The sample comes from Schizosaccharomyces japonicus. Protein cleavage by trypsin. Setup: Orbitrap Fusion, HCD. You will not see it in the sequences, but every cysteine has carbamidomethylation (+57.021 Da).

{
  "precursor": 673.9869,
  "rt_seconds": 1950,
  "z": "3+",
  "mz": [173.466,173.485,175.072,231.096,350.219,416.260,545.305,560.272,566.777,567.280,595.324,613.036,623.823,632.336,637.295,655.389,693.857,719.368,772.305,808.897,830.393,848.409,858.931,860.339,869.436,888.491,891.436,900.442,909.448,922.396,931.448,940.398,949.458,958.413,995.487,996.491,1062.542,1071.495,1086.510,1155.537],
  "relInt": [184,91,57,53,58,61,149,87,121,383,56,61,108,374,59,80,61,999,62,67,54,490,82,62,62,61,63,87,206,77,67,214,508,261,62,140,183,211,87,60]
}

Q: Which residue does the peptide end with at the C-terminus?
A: R, arginine.

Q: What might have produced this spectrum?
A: DSTTTEHSVLTESSEQLR
Certainty: near certain, 99%

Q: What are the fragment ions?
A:
175.072	a2
231.096	internal TE
416.260	y3
545.305	y4
632.336	y5
719.368	y6
772.305	b7
830.393	y7-H2O
848.409	y7
858.931	y15++
900.442	y16-H2O++
909.448	y16++
931.448	y8-H2O
940.398	b9-H2O
949.458	y8
958.413	b9
1062.542	y9
1071.495	b10